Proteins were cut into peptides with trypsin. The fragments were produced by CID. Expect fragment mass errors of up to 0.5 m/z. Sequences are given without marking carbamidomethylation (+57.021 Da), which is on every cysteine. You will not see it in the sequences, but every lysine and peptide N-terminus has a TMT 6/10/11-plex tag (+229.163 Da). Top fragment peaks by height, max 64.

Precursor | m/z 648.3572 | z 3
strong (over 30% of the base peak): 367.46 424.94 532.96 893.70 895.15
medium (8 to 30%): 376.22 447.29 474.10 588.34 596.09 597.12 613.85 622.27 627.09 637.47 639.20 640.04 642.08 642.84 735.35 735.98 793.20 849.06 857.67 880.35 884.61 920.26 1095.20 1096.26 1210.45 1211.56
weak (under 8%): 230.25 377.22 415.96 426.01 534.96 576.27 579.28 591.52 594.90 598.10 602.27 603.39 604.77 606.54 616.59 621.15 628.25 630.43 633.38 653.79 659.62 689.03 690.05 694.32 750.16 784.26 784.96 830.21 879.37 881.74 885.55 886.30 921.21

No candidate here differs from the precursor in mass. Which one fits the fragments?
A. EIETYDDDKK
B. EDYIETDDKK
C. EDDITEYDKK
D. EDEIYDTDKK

The answer is EDYIETDDKK, option B. The counts of b and y ions that match are 10 for A, 16 for B, 11 for C and 13 for D.

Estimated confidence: high
Explained peaks: 367.46 (y2^2+), 424.94 (y3^2+), 532.96 (y5^2+), 735.35 (y8^2+), 474.10 (b2), 376.22 (y1), 588.34 (y6-H2O^2+), 793.20 (y9^2+), 1210.45 (b8), 637.47 (b3), 879.37 (b5), 750.16 (b4), 377.22 (y1 iso1), 653.79 (y7^2+)